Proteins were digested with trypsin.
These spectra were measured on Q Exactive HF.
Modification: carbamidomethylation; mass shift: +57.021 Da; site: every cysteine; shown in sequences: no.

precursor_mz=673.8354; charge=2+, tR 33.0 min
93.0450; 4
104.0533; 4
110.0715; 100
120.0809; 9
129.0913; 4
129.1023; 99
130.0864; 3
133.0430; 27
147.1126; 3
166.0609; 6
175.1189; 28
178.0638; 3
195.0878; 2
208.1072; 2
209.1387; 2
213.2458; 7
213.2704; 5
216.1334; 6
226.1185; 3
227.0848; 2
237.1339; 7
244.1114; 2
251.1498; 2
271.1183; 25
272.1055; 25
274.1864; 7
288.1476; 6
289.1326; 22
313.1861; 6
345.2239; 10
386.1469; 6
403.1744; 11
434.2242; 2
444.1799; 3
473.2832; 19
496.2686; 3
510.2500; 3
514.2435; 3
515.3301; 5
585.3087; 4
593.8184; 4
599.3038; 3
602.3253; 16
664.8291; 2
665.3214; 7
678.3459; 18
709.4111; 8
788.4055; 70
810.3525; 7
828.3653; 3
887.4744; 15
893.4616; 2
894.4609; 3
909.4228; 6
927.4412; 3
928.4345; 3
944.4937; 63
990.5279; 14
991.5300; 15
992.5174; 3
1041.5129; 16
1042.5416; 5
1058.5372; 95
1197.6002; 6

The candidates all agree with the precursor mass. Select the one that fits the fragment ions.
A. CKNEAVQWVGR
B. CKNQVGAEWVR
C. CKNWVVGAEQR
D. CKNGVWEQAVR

D
Matching b and y ions: 6 for A, 7 for B, 6 for C and 12 for D.

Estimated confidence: 99%
Assignments: 1058.54 [y9], 788.41 [y6], 944.49 [y8], 175.12 [y1], 133.04 [a1], 272.11 [b2-NH3], 289.13 [b2], 473.28 [y4], 602.33 [y5], 1041.51 [y9-NH3], 887.47 [y7], 403.17 [b3], 345.22 [y3], 274.19 [y2], 665.32 [p-NH3²⁺], 386.15 [b3-NH3], 593.82 [y10²⁺], 664.83 [p-H2O²⁺]
Apparently also in the isolation window: MATHTQGTVVPSKPFSAEK [z=3] - 147.11 [y1], 434.22 [y4], 678.35 [y6], 828.37 [b8], 927.44 [b9], 990.53 [y9]